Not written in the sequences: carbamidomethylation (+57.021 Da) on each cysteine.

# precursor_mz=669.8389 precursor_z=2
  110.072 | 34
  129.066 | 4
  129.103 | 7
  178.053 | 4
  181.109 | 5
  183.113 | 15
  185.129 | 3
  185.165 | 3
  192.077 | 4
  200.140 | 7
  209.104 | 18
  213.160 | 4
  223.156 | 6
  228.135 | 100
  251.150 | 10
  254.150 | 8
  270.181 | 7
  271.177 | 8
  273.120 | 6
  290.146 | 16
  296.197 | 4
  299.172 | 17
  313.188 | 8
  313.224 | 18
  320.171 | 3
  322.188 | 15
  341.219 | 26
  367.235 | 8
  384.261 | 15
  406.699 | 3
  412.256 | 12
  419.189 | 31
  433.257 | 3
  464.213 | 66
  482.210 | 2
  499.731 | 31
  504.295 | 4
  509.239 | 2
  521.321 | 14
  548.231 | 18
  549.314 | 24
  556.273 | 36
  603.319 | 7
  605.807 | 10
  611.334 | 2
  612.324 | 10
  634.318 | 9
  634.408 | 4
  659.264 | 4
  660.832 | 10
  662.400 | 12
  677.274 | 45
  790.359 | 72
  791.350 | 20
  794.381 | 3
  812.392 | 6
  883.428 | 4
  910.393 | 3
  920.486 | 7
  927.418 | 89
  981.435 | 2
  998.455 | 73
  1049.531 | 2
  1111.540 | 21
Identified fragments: 228.135 (b3+); 927.418 (y7+); 998.455 (y8+); 790.359 (y6+); 464.213 (y7++); 677.274 (y5+); 556.273 (y9++); 110.072 (immonium H); 499.731 (y8++); 419.189 (y3+); 341.219 (b4+); 549.314 (b6+); 1111.540 (y9+); 313.224 (a4+); 209.104 (internal AH); 548.231 (y4+); 290.146 (y2+); 322.188 (internal LAH); 384.261 (a5+); 521.321 (a6+); 412.256 (b5+); 662.400 (b7+); 251.150 (internal HL); 660.832 (precursor-H2O++); 605.807 (y10++); 634.318 (y11++); 603.319 (b11++); 200.140 (a3+); 920.486 (b9+); 270.181 (internal GVL); 223.156 (internal HL-CO); 273.120 (y2-NH3+); 181.109 (internal AH-CO); 634.408 (a7+); 129.066 (b2+); 659.264 (y5-H2O+); 213.160 (internal VL); 910.393 (y7-NH3+); 185.129 (internal LA); 185.165 (internal VL-CO); 1049.531 (b10+); 981.435 (y8-NH3+); 509.239 (internal HLEE)
Call: AGVLAHLEEERD
How sure: 0.99
Calculated monoisotopic mass: 1337.6575 Da; Precursor error: +4.3 ppm; Measured neutral mass: 1337.663 Da; Order not shown by the fragments: none

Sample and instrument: The sample was prepared from Homo sapiens. Sample conditions: strain: HUVEC; material: endothelial cell lysate immunoprecipitate; treatment: VEGF; time: 60 min; method: nanoLC-MS/MS Q Exactive, label-free DDA. Fragmented by HCD.